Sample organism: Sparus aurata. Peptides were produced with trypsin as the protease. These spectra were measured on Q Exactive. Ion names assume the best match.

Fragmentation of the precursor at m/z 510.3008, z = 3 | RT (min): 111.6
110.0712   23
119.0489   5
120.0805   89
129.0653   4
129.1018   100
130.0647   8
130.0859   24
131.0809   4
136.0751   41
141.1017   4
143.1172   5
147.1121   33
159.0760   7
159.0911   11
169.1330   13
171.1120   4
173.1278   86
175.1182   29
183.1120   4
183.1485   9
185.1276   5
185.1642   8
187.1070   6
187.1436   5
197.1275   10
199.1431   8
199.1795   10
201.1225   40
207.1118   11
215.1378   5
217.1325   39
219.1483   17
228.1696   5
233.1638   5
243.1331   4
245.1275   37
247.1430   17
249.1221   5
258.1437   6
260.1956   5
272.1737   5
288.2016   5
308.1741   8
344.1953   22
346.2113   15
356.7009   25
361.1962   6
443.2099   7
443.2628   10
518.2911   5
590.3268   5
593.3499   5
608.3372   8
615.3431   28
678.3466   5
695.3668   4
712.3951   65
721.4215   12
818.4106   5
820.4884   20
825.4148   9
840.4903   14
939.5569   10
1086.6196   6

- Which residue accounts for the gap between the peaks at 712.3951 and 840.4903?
  Delta = 128.0952; match: lysine (K) (residue mass 128.0950).

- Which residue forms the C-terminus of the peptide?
  R (arginine).

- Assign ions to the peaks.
  175.1182 -> y1 | 518.2911 -> y4 | 615.3431 -> y5 | 308.1741 -> y5²⁺ | 712.3951 -> y6 | 356.7009 -> y6²⁺ | 840.4903 -> y7 | 939.5569 -> y8 | 1086.6196 -> y9 | 593.3499 -> y10²⁺ | 245.1275 -> b2 | 344.1953 -> b3 | 443.2628 -> b4 | 590.3268 -> b5 | 695.3668 -> y6-NH3 | 217.1325 -> a2 | 346.2113 -> internal-FVV | 120.0805 -> immonium F

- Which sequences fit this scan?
  PFVVFVKPPTIER
Probability: 99%

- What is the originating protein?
  MAGUK p55 scaffold protein 7a (MPP7, A0A671YN75), residues 520 to 532.

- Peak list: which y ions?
  y1, y4, y5, y6, y7, y8, y9 and y10.